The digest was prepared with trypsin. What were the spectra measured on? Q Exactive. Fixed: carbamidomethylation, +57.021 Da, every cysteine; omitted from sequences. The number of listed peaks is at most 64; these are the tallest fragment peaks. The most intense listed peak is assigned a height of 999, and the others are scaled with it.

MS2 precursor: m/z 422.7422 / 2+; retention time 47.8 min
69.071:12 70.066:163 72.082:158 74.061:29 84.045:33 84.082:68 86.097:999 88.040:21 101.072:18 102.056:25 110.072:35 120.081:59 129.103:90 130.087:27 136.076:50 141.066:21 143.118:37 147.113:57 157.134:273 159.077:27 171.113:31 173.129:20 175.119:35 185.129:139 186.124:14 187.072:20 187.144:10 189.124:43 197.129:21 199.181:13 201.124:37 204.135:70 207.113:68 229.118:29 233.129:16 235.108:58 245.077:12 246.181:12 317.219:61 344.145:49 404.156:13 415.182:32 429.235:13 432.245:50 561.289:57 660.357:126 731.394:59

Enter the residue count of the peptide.
Its length is 8 residues.

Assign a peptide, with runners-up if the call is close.
LAVEDLGK, 0.99

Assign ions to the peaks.
147.113 [y1] | 204.135 [y2] | 317.219 [y3] | 432.245 [y4] | 561.289 [y5] | 660.357 [y6] | 731.394 [y7] | 185.129 [b2] | 129.103 [y1-H2O] | 130.087 [y1-NH3] | 186.124 [y2-H2O] | 157.134 [a2] | 143.118 [int. AV-CO] | 171.113 [int. AV] | 201.124 [int. VE-CO] | 229.118 [int. VE] | 245.077 [int. ED] | 344.145 [int. VED] | 415.182 [int. AVED] | 72.082 [imm. V] | 84.045 [imm. E-H2O] | 84.082 [imm. K-NH3] | 86.097 [imm. L/I] | 88.040 [imm. D] | 102.056 [imm. E]

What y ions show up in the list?
y1, y2, y3, y4, y5, y6 and y7.

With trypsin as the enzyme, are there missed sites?
None.

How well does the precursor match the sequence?
We calculate m/z 422.7424, so the error is -0.4 ppm.

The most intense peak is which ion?
mz=86.097; ion=imm. L/I; description=the immonium ion of leucine or isoleucine